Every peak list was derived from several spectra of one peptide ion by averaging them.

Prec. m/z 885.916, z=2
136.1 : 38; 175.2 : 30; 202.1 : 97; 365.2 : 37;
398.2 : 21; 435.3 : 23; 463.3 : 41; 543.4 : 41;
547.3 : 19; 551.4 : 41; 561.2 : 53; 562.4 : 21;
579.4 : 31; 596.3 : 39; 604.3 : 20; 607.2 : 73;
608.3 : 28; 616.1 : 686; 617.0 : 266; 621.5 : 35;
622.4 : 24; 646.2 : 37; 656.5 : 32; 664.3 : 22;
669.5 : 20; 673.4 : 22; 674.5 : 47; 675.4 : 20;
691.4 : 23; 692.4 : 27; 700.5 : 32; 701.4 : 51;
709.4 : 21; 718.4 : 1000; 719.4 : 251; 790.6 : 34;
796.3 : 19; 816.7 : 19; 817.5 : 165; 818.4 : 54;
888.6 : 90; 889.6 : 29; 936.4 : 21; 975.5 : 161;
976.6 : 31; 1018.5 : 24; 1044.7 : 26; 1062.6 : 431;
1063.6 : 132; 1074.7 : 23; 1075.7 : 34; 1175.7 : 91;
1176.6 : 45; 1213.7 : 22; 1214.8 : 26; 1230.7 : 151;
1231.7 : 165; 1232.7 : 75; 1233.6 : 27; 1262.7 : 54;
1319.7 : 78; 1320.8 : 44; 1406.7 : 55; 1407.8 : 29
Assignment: SNYSGSISSAVPGTGGSSR
Estimated probability: 0.99
Alternative assignments: none
Molecular formula: C71H115N23O30
Backbone bonds with an ion: 13 of 18
What each peak is:
imm. Y 136.1
y1 175.2
b2 202.1
b3 365.2
b4-NH3 435.3
y5 463.3
y6-NH3 547.3
b6 596.3
y7-NH3 604.3
y7 621.5
b7-H2O 691.4
b7-NH3 692.4
y8-NH3 701.4
b7 709.4
y8 718.4
y8+i 719.4
b8 796.3
y9 817.5
y9+i 818.4
y10 888.6
y10+i 889.6
b10-H2O 936.4
y11 975.5
y11+i 976.6
y12-H2O 1044.7
y12 1062.6
y12+i 1063.6
y13 1175.7
y13+i 1176.6
y14 1262.7
y15 1319.7
y15+i 1320.8
y16 1406.7
y16+i 1407.8

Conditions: The biological source of the sample is Zea mays. These are HCD spectra. Expect fragment mass errors of up to 0.5 m/z.